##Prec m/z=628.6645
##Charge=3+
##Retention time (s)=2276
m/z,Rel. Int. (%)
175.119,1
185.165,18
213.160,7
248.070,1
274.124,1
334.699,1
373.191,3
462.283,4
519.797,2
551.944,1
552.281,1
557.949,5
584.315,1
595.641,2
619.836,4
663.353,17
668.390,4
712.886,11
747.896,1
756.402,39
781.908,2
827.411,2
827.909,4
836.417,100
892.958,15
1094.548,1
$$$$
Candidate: VLC(+57.02)SVSAEDRVPPWLR (0.99)
PTMs: carbamidomethylation on C3
Chemical formula: C83H134N24O24S
Calculated monoisotopic mass: 1882.9724 Da
Precursor error: -0.4 ppm
Intensity explained: 98%
Bonds covered: 11 of 15
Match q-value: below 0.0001
Protein match: Ribonuclease PH (rph, A0A0D8FXU6)
Residues: 39-54
Taxon: Ferrimicrobium acidiphilum
Order not shown by the fragments: R10-V11, P12-L15
Fragment annotation:
ion	m/z
y1+	175.119
a2+	185.165
b2+	213.160
C(+57.02)S internal	248.070
LC(+57.02) internal	274.124
y5++	334.699
b3+	373.191
y7++	462.283
y8++	519.797
y14+++	557.949
y9++	584.315
y15+++	595.641
y10++	619.836
y11++	663.353
y5+	668.390
y12++	712.886
y13-NH3++	747.896
y13++	756.402
y14-H2O++	827.411
y14-NH3++	827.909
y14++	836.417
y15++	892.958

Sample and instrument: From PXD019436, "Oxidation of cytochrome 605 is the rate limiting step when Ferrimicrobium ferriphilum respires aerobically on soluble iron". This one is from Ferrimicrobium acidiphilum DSM 19497. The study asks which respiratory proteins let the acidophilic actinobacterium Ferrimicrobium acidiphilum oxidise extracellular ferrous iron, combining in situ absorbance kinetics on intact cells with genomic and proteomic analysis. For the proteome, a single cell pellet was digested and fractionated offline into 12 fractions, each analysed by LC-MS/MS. Proteins were proteolysed with trypsin. Instrument: Orbitrap Fusion, HCD.